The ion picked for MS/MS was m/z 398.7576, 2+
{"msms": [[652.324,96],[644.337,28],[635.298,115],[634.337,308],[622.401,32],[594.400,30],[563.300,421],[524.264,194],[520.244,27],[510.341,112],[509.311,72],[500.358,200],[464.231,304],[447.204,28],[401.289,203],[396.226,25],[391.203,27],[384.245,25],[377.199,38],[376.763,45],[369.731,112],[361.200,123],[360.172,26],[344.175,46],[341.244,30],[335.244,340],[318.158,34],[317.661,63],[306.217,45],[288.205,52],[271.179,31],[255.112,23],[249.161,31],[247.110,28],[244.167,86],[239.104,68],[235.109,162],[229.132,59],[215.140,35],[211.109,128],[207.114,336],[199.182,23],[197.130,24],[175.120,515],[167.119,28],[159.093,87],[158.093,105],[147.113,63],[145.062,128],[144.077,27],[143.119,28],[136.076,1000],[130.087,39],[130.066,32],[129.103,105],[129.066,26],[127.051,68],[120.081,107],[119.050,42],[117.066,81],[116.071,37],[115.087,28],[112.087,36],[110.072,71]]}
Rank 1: GPQLLLR (confidence 0.55)
Neutral mass: 795.501 Da
Fragment ions:
112.09: R-NH3 immonium
158.09: y1-NH3
175.12: y1
271.18: y2-NH3
288.21: y2
396.23: b4
401.29: y3
509.31: b5
594.40: a6
622.40: b6

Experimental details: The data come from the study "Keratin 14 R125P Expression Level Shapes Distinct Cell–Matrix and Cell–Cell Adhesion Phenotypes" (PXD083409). Sample: Homo sapiens. The digestion used trypsin. Instrument of acquisition: Q Exactive HF.